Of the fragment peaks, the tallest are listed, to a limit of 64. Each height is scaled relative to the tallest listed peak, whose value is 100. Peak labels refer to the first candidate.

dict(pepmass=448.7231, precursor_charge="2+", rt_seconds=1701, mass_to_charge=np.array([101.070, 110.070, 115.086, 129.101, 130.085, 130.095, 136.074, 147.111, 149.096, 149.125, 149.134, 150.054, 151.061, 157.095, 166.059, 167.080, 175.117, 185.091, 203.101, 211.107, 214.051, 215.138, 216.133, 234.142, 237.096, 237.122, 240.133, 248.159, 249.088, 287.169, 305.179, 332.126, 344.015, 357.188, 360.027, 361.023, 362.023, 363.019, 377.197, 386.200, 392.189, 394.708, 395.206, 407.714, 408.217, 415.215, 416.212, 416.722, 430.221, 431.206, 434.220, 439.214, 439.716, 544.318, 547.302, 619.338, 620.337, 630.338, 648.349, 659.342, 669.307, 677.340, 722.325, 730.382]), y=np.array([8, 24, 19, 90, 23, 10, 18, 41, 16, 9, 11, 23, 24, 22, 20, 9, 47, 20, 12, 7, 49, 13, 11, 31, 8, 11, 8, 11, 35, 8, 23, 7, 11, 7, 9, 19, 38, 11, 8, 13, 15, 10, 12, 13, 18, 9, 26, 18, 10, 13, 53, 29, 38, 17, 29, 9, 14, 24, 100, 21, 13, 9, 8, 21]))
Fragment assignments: 129.10 -> y1-H2O, 130.09 -> y1-NH3, 147.11 -> y1, 185.09 -> b2-CH4SO, 216.13 -> y2-H2O, 234.14 -> y2, 249.09 -> b2, 287.17 -> y3-H2O, 305.18 -> y3, 332.13 -> b3-H2O, 415.22 -> internal-TIEA, 416.21 -> y4-H2O, 416.72 -> parent-CH4SO++, 434.22 -> y4, 439.72 -> parent-H2O++, 547.30 -> y5, 630.34 -> y6-H2O, 648.35 -> y6
Proposed sequence: TM[+15.9949]TIEASK
Confidence: confident
PTMs: oxidation on M2 | Elemental formula: C36H65N9O15S | Theoretical neutral mass: 895.4321 Da | Precursor error: -0.5 ppm | Explained intensity: 45% | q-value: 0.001 | Protein match: DNA-binding protein HU-beta (ABID13_002182, A0A3E2V3P2) | Protein positions: 68-75

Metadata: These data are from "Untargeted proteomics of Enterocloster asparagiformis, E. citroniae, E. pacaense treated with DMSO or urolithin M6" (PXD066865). Sample details: material: cell lysate; treatment: vehicle (DMSO); time: 4 h. The enzyme used for digestion was trypsin. These spectra were measured on Orbitrap Fusion.